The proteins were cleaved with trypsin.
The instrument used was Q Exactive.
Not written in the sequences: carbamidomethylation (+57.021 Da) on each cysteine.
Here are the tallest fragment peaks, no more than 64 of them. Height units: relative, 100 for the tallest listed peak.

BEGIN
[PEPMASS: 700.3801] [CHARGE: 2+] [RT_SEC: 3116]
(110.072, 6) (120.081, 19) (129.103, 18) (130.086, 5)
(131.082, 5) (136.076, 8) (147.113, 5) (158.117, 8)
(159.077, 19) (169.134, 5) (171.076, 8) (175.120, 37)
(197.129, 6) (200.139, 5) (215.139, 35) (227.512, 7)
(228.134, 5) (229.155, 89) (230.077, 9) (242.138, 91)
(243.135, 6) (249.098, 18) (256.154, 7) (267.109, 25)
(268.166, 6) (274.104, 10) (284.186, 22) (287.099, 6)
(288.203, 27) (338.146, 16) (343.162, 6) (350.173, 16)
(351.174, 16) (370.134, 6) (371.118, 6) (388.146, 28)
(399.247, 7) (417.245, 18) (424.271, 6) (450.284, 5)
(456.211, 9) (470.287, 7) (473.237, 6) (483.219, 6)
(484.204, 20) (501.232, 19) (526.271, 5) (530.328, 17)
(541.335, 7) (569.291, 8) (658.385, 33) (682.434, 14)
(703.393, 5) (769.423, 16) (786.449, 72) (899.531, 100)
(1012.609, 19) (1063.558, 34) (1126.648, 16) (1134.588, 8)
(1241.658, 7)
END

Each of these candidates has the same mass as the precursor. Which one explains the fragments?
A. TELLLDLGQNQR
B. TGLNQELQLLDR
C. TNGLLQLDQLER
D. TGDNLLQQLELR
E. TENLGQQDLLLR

The peptide is TGDNLLQQLELR (D).

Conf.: 0.99
Peak identities: {"y7": 899.531, "y6": 786.449, "y1": 175.120, "internal-LE-CO": 215.139, "y5": 658.385, "b4": 388.146, "y2": 288.203, "b5-NH3": 484.204, "b5": 501.232, "b2": 159.077, "y8": 1012.609, "y3": 417.245, "y4": 530.328, "y6-NH3": 769.423, "y9": 1126.648, "b3": 274.104, "internal-DN": 230.077, "b4-H2O": 370.134, "b4-NH3": 371.118, "internal-GDN": 287.099, "internal-DNL": 343.162, "a5": 473.237, "internal-LE": 243.135, "b5-H2O": 483.219, "internal-NL": 228.134, "internal-NL-CO": 200.139, "a2": 131.082}